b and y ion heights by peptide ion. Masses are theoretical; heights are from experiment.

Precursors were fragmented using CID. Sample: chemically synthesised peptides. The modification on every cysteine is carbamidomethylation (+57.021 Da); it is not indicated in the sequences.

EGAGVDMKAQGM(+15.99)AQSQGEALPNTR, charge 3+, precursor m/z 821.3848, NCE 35
276.167|1% y2; 390.210|1% y3; 400.717|1% y7(2+); 414.198|3% b5; 429.227|4% y8(2+); 430.203|4% b9(2+);
487.262|100% y4; 493.257|3% y9(2+); 494.232|2% b10(2+); 522.743|2% b11(2+); 529.225|3% b6; 536.773|3% y10(2+);
596.260|3% b12(2+); 600.346|30% y5; 631.779|5% b13(2+); 636.321|7% y12(2+); 660.266|6% b7; 671.383|29% y6;
695.808|12% b14(2+); 709.838|3% y13(2+); 738.349|16% y14(2+); 739.324|12% b15(2+); 788.361|9% b8; 800.426|43% y7;
802.378|4% y15(2+); 803.353|78% b16(2+); 837.897|5% y16(2+); 857.448|45% y8; 859.398|7% b9; 896.385|18% b18(2+);
901.944|6% y17(2+); 931.904|20% b19(2+); 967.465|17% y18(2+); 985.506|12% y9; 987.456|17% b10; 988.446|64% b20(2+);
1024.978|37% y19(2+); 1036.972|2% b21(2+); 1044.478|3% b11; 1072.538|20% y10; 1074.512|6% y20(2+); 1093.994|3% b22(2+);
1103.023|6% y21(2+); 1138.542|2% y22(2+); 1144.518|5% b23(2+); 1167.052|1% y23(2+); 1191.513|4% b12; 1200.597|3% y11;
1262.550|4% b13; 1271.634|3% y12; 1390.609|2% b14

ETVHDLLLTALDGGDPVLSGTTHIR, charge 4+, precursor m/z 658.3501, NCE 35
461.256|2% b8(2+); 511.779|7% b9(2+); 513.271|6% y15(3+); 536.950|5% y16(3+); 540.812|22% y10(2+); 547.298|25% b10(2+);
570.632|6% y17(3+); 598.325|3% y11(2+); 603.840|17% b11(2+); 608.327|6% y18(3+); 627.357|22% y5; 646.021|1% y19(3+);
684.379|3% y6; 689.864|5% b13(2+); 712.860|100% y14(2+); 718.375|1% b14(2+); 722.058|2% y21(3+); 769.402|27% y15(2+);
771.411|6% y7; 804.921|10% y16(2+); 808.420|5% b7; 855.444|7% y17(2+); 884.495|3% y8; 911.987|2% y18(2+);
921.504|11% b8; 1022.552|4% b9; 1093.589|4% b10

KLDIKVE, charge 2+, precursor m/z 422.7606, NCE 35
148.060|4% y1; 242.186|4% b2; 247.129|5% y2; 349.234|5% b6(2+); 357.213|16% b3; 358.713|5% y6(2+);
375.224|62% y3; 470.297|6% b4; 488.308|100% y4; 598.392|6% b5; 603.335|13% y5; 697.461|5% b6;
716.419|20% y6

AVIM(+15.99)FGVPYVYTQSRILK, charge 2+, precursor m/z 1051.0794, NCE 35
431.232|2% b4; 578.301|2% b5; 616.414|4% y5; 635.322|7% b6; 635.861|4% y10(2+); 734.391|13% b7;
744.473|4% y6; 762.433|2% y13(2+); 835.967|5% y14(2+); 845.520|9% y7; 909.485|9% y15(2+); 921.485|2% b16(2+);
966.027|13% y16(2+); 994.507|2% b9; 1008.584|15% y8; 1107.652|5% y9; 1270.715|2% y10; 1367.768|100% y11;
1466.837|4% y12; 1523.858|13% y13; 1670.927|4% y14

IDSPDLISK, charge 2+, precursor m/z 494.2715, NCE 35
147.113|1% y1; 229.118|43% b2; 234.145|12% y2; 316.150|12% b3; 336.700|2% y6(2+); 347.229|4% y3;
380.216|14% y7(2+); 460.313|4% y4; 575.340|4% y5; 641.314|1% b6; 672.393|29% y6; 754.398|5% b7;
759.425|100% y7; 874.452|17% y8

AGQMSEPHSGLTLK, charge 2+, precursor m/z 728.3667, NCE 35
257.124|6% b3; 260.197|2% y2; 361.245|5% y3; 388.165|3% b4; 426.751|3% y8(2+); 474.329|2% y4;
475.197|3% b5; 531.350|7% y5; 534.788|2% y10(2+); 600.308|12% y11(2+); 604.240|11% b6; 618.382|12% y6;
655.314|17% b13(2+); 664.337|5% y12(2+); 692.848|9% y13(2+); 701.292|3% b7; 755.441|5% y7; 838.351|7% b8;
852.494|100% y8; 925.383|5% b9; 981.536|18% y9; 982.405|8% b10; 1068.568|35% y10; 1095.489|8% b11;
1196.536|4% b12; 1199.609|13% y11; 1309.620|8% b13; 1327.667|1% y12

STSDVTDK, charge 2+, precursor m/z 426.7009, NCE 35
189.087|28% b2; 262.140|2% y2; 332.661|4% y6(2+); 363.187|8% y3; 383.185|2% y7(2+); 462.256|4% y4;
577.283|8% y5; 664.315|100% y6

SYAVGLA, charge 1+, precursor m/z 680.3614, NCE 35
251.103|3% b2; 322.140|10% b3; 359.229|8% y4; 421.208|16% b4; 430.266|7% y5; 478.230|8% b5;
591.314|100% b6

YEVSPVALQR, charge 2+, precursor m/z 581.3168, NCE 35
293.113|75% b2; 293.687|7% y5(2+); 303.178|7% y2; 342.214|10% y6(2+); 385.730|1% y7(2+); 392.182|28% b3;
416.262|8% y3; 435.264|4% y8(2+); 479.214|32% b4; 487.299|11% y4; 499.785|1% y9(2+); 675.335|8% b6;
683.420|84% y6; 746.372|6% b7; 770.452|86% y7; 859.456|6% b8; 869.520|100% y8; 987.515|5% b9;
998.563|2% y9

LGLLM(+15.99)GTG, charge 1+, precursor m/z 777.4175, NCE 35
284.197|5% b3; 381.144|33% y4; 397.281|8% b4; 494.228|35% y5; 544.316|82% b5; 601.338|30% b6;
607.312|17% y6; 664.333|5% y7; 702.385|100% b7